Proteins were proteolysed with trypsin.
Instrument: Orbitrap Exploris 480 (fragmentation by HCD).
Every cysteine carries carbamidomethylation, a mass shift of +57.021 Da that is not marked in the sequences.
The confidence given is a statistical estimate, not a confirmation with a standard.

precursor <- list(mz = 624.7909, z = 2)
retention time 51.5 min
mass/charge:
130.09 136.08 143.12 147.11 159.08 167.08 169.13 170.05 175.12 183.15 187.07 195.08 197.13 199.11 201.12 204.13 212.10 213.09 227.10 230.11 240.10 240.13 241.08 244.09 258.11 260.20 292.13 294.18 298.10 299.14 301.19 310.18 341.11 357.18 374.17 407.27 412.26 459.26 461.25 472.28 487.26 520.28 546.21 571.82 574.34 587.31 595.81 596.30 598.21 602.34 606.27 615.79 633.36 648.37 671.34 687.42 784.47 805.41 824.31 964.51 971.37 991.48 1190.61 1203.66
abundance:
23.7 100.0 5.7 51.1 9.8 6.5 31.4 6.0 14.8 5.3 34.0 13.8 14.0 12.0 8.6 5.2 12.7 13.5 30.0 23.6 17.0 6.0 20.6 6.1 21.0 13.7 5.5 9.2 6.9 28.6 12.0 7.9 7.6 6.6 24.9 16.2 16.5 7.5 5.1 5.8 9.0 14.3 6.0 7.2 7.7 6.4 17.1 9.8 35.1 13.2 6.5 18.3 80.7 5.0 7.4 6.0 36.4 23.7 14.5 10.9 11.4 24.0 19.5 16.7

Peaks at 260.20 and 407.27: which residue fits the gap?
The gap amounts to 147.07; the matching residue is phenylalanine (F) at residue mass 147.07.

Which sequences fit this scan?
QEGEGDPEFIK
Confidence in the match: almost certain, 99%

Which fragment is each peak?
  130.09 y1-NH3
  147.11 y1
  230.11 a2
  240.10 b2-H2O
  241.08 b2-NH3
  244.09 internal-GEG
  258.11 b2
  260.20 y2
  298.10 b3-NH3
  374.17 internal-PEF
  407.27 y3
  487.26 internal-PEFI
  598.21 b6-H2O
  615.79 prec-H2O^2+
  633.36 y5
  805.41 y7
  824.31 b8-H2O
  971.37 b9-H2O
  991.48 y9

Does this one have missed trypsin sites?
Count: 0.

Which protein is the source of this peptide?
Troponin T (692913, Q2F5V0), residues 28 to 38.